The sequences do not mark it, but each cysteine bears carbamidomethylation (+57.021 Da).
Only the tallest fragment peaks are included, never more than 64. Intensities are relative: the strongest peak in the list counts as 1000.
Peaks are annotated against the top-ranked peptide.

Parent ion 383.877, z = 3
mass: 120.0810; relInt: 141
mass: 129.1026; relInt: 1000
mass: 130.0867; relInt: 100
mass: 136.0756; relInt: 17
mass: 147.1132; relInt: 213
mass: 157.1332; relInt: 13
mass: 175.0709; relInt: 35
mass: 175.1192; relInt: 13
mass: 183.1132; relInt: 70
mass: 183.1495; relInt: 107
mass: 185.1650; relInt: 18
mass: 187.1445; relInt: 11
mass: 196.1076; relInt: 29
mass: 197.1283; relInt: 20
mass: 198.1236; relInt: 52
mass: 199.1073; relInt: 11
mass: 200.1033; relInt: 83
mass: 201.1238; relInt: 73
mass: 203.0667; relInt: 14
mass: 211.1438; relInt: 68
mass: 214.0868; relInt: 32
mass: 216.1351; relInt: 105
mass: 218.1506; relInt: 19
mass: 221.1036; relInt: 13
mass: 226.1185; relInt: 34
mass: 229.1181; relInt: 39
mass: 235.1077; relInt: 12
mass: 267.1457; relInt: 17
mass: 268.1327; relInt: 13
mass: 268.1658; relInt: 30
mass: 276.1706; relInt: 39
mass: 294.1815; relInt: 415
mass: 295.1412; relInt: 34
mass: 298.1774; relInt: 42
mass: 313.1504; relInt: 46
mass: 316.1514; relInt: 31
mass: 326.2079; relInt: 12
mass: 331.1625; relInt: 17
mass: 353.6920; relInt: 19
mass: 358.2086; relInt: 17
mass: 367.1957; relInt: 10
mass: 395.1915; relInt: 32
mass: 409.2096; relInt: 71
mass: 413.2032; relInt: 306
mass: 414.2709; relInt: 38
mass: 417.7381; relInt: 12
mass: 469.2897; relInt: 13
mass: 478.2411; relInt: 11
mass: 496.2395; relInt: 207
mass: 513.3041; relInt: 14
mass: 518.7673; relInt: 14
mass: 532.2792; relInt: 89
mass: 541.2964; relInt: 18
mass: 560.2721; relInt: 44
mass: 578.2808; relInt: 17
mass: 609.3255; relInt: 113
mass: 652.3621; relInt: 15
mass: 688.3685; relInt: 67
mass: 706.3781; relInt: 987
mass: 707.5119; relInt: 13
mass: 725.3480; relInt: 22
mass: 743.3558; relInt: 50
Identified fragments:
147.1132  y1
294.1815  y2
409.2096  y3
496.2395  y4
609.3255  y5
706.3781  y6
353.6920  y6++
417.7381  y7++
518.7673  y9++
229.1181  b2
316.1514  b3
541.2964  b5
129.1026  y1-H2O
130.0867  y1-NH3
276.1706  y2-H2O
688.3685  y6-H2O
201.1238  a2
513.3041  a5
175.0709  internal DS-CO
183.1495  internal PL-CO
198.1236  internal SK-H2O
203.0667  internal DS
211.1438  internal PL
216.1351  internal SK
298.1774  internal PLS
313.1504  internal DSK-H2O
331.1625  internal DSK
413.2032  internal PLSD
560.2721  internal PLSDF
120.0810  immonium F
Candidate peptides:
* LDSKPLSDFK - 0.99
Modifications: none
Molecular formula: C52H84N12O17
Matched intensity: 84%
Bonds covered: 9 of 9
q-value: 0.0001
Source protein: Succinate--CoA ligase [GDP-forming] subunit beta, mitochondrial (LOC113492603, A0A7E5VCC1)
Taxon: Trichoplusia ni
Observed mass: 1148.609 Da

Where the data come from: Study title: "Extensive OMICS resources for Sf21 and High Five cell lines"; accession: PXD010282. Species in the dataset: Spodoptera frugiperda and Trichoplusia ni. Sample conditions: strain: High Five; material: cells; extract: tryptic peptides, high pH reversed-phase prefractionated; method: MaxQuant Andromeda peak list, HCD FTMS. The digestion used trypsin. Peaks come from MaxQuant's processed lists, in which most multiply charged fragments are given as 1+.